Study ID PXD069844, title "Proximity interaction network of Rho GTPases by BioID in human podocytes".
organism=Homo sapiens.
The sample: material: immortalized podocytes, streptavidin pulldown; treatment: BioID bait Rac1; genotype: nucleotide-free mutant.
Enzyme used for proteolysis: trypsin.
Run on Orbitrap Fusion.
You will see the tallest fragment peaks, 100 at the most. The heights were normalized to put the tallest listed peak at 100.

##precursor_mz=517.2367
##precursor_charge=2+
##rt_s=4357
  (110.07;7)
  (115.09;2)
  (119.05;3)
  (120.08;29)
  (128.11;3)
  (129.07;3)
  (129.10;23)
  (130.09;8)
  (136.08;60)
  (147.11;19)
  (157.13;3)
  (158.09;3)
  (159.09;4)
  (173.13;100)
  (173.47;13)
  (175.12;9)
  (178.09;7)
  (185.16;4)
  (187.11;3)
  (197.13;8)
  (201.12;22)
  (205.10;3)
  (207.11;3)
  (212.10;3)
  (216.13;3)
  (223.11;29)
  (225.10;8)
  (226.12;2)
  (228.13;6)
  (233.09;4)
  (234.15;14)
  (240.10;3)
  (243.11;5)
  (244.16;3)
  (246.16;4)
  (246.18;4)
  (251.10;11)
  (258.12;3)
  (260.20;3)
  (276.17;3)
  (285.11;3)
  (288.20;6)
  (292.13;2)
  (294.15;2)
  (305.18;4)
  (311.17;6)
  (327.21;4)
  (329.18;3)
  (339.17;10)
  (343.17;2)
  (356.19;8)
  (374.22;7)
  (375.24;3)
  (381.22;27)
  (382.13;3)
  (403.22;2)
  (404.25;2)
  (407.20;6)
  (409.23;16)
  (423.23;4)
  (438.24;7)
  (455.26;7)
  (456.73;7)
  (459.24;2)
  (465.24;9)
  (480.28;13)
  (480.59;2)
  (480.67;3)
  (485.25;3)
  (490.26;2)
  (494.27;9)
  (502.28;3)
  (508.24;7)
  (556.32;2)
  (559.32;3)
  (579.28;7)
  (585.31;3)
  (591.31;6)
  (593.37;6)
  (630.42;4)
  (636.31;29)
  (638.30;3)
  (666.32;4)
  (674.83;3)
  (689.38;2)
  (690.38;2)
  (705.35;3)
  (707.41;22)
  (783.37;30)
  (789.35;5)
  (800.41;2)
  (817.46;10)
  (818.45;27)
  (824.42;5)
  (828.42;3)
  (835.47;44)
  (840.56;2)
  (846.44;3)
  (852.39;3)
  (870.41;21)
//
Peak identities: 147.11 y1 +K, 246.18 y2 +V, 407.20 y3 +C(+58.01), 508.24 y4 +T, 579.28 y5 +A, 636.31 y6 +G, 783.37 y7 +F, 870.41 y8 +S, 251.10 b2 +YS, 129.10 y1-H2O, 130.09 y1-NH3, 852.39 y8-H2O, 233.09 b2-H2O, 223.11 a2, 292.13 int(SFG), 120.08 F immonium, 136.08 Y immonium
Candidates, best first: {"YSFGATC(+58.01)VK": "99%"}
Modified residues: carboxymethylation on C7
Monoisotopic mass: 1032.4586 Da
Explained intensity: 33%
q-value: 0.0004
Protein match: Epidermal growth factor receptor (EGFR, P00533)
Protein's organism: Homo sapiens